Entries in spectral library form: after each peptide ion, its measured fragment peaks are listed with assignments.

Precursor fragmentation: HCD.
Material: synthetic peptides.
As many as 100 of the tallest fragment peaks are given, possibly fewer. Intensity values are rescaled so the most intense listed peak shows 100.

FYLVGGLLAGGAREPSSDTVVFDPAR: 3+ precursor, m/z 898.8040
110.07 18
120.08 40 imm F
129.10 22
136.08 39 imm Y
147.11 11
155.08 10
157.13 5 internal-LA-CO
159.09 10
169.10 7 internal-PA
169.13 7
171.11 5 internal-GL
173.13 5 internal-TV-CO
175.12 35 y(1)
183.11 6 internal-TV-H2O
183.15 9
185.13 6 internal-LA
185.16 8
187.14 6
197.13 8
199.11 6 internal-EP-CO
201.12 9 internal-TV
211.14 12
213.09 5 internal-DP
215.14 16
217.13 6
226.15 5
227.10 8 internal-EP
228.13 11 internal-GGL
233.16 5
242.15 14 internal-LAG
243.13 15
244.16 7
246.13 6
249.16 7 internal-YL-CO
254.15 8
277.15 6 internal-YL
283.14 49 a(2)
283.18 5
287.14 7
299.17 5 internal-LAGG
311.14 49 b(2)
312.15 11
326.18 8 y(3)-NH3
341.22 6 internal-GGLL
343.21 100 y(3)
365.18 5
383.20 5
424.23 14 b(3)
528.28 5
567.29 6
599.31 5
704.37 6 y(6)
712.35 12
712.86 11
785.89 9
797.42 5
842.43 6
852.44 4
853.43 5
870.94 14
871.44 18
880.93 7 y(17)^2
881.44 10
904.48 11 y(8)
906.46 20
916.45 12 y(18)^2
963.01 7
963.51 10
964.00 6 y(19)-H2O^2
972.99 12 y(19)^2
973.50 8
1020.04 18
1020.52 17 y(20)-H2O^2
1029.53 6 y(20)^2
1030.55 5
1038.53 10
1048.52 5
1055.54 20
1058.05 8 y(21)^2
1072.07 5
1072.55 6
1086.56 29 y(22)^2
1111.61 6
1119.57 7
1133.58 11
1136.09 15 y(23)^2
1136.59 24 y(23)^2 isotope
1150.57 5
1164.61 8
1190.59 5
1192.63 8 y(24)^2
1197.61 5
1198.60 8
1199.63 12
1202.56 5
1252.62 5
1263.62 6
1269.59 5
1290.65 5 y(12)
1829.90 6
P(correct): 0.99